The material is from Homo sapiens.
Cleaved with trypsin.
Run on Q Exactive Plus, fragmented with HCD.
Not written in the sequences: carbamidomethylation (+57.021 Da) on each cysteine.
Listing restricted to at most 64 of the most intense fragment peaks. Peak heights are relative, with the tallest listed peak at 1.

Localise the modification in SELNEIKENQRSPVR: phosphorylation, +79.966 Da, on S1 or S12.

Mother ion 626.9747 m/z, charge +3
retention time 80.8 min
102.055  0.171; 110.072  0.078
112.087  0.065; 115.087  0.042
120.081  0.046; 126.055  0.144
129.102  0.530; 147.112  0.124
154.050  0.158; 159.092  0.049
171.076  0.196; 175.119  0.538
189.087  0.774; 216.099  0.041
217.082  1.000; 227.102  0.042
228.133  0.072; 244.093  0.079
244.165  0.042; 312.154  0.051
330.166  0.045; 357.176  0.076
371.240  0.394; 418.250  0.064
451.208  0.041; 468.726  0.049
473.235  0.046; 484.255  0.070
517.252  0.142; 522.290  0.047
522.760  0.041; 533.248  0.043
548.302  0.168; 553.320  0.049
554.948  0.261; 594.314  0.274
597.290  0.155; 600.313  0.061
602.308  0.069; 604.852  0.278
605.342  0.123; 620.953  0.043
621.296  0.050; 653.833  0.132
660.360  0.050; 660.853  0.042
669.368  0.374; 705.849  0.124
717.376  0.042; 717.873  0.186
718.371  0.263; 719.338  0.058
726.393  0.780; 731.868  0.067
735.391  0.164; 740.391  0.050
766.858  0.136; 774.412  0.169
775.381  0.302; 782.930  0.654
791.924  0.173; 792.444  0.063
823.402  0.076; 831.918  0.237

The site that agrees with b2 at 217.082, y12^2 at 775.381 and y13^2 at 831.918 is S12 and not S1. The peptide is SELNEIKENQRS(+79.97)PVR; the site is S12.

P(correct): 0.99
Annotated peaks: y1 +R 175.119; y3 +PV 371.240; y7^2 468.726; y8^2 +E 533.248; y9^2 +K 597.290; y10^2 +I 653.833; y12^2 +NE 775.381; y12^3 517.252; y13^2 +L 831.918; y13^3 554.948; b2 +SE 217.082; b3 +L 330.166; y8-H3PO4^2 484.255; y9-H3PO4^2 548.302; y10-H3PO4^2 604.852; y11-H3PO4^2 669.368; y12-H3PO4^2 726.393; y12-NH3^2 766.858; y13-H3PO4^2 782.930; y13-NH3^2 823.402; b3-H2O 312.154; b12-H3PO4^2 705.849; a2 189.087; p-H3PO4^3 594.314; p-NH3^3 621.296; internal-NE-CO 216.099; internal-LN 228.133; internal-NE 244.093; internal-ELN 357.176; Imm-E 102.055; Imm-R-NH3 112.087